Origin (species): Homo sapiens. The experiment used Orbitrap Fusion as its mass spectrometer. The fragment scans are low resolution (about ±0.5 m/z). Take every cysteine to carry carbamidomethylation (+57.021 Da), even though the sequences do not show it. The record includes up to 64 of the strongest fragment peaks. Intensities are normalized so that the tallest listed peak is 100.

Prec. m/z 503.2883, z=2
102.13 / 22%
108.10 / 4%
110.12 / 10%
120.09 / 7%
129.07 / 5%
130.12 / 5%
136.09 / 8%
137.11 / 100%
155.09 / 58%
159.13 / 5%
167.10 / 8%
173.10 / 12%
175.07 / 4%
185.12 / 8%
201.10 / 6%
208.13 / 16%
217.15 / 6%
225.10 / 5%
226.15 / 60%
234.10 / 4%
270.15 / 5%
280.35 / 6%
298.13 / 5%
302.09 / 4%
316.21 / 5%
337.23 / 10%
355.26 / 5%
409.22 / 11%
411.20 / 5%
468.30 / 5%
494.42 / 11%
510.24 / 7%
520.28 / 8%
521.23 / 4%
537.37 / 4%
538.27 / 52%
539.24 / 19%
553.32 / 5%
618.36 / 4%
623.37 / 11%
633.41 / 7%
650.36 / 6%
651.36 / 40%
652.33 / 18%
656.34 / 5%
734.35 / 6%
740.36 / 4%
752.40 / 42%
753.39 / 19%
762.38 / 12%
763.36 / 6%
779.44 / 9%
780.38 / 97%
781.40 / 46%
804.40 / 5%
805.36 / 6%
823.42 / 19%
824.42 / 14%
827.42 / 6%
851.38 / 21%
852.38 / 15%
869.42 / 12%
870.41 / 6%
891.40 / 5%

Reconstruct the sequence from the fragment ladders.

Since the precursor at m/z 503.2883 has charge 2+, its neutral mass is 1004.562 Da.

y ladder, starting at 19.018 for water plus a proton, read from the C-terminus:
y ion 155.09: +136.07 = an unassigned stretch
y ion 226.15: +71.06 = A
y ion 355.26: +129.11 = E
y ion 468.30: +113.04 = L/I
Remaining mass between the last y ion and MH+: 537.27 = an unassigned stretch

b ladder, read from the N-terminal end, beginning with a proton (1.007):
b ion 409.22: +408.21 = an unassigned stretch
b ion 538.27: +129.05 = E
b ion 651.36: +113.09 = L/I
b ion 780.38: +129.02 = E
b ion 851.38: +71.00 = A
What remains between the final b ion and the whole peptide (MH+, less water)? 136.18 = an unassigned stretch

So far the sequence reads (408.21 Da)ELEA(136.07 Da), with masses in place of the unread parts. Leu and Ile weigh the same, so both are written L.

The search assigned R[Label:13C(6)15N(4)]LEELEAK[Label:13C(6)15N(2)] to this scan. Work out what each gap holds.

The gap of 408.21 is R[Label:13C(6)15N(4)]LE, calculated 408.236.
The gap of 136.07 is K[Label:13C(6)15N(2)], calculated 136.109.
The peptide's calculated mass is 1004.562 Da.

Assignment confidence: 99%
Peaks accounted for:
| m/z | ion |
|---|---|
| 155.09 | y1+ |
| 226.15 | y2+ |
| 355.26 | y3+ |
| 468.30 | y4+ |
| 409.22 | b3+ |
| 538.27 | b4+ |
| 651.36 | b5+ |
| 780.38 | b6+ |
| 851.38 | b7+ |
| 137.11 | y1-H2O+ |
| 208.13 | y2-H2O+ |
| 337.23 | y3-H2O+ |
| 520.28 | b4-H2O+ |
| 633.41 | b5-H2O+ |
| 762.38 | b6-H2O+ |
| 510.24 | a4+ |
| 623.37 | a5+ |
| 823.42 | a7+ |
| 494.42 | prec-H2O++ |
| 539.24 | b4+ 13C |
| 652.33 | b5+ 13C |
| 781.40 | b6+ 13C |
| 852.38 | b7+ 13C |